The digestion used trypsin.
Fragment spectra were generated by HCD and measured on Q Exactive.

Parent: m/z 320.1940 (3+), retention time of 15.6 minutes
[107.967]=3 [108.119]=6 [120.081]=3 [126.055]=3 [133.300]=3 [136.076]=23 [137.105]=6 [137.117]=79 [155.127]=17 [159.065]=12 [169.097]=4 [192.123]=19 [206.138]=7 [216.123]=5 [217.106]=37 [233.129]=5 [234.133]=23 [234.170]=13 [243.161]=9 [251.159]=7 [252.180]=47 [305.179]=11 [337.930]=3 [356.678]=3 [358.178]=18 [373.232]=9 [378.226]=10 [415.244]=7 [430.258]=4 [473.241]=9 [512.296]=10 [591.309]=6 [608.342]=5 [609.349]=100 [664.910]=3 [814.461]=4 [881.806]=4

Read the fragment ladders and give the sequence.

The precursor sits at m/z 320.1940 with charge 3+, so the neutral mass is 957.560 Da.

The y-ion series, read from the C-terminus, with a start of 19.018 (water plus a proton):
y1 155.127: +136.109 = K(+8.01)
y2 252.180: +97.053 = P
y3 415.244: +163.064 = Y
y4 512.296: +97.052 = P
y5 609.349: +97.053 = P
The whole peptide (MH+) lies 349.22 above the last y ion, matching residues not identified by this step

So far the sequence reads <gap 349.22>PPYPK(+8), with masses in place of the unread parts.

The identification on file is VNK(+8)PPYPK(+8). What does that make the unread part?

349.22 = VNK(+8) (calculated 349.221)
Calculated mass 957.562 Da; observed 957.560 Da.

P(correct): 0.99
Ions assigned:
155.127: y1
252.180: y2
415.244: y3
512.296: y4
609.349: y5
305.179: y5^2
373.232: y6^2
430.258: y7^2
137.117: y1-H2O
234.170: y2-H2O
251.159: internal NK(+8)
358.178: internal PPY
136.076: immonium Y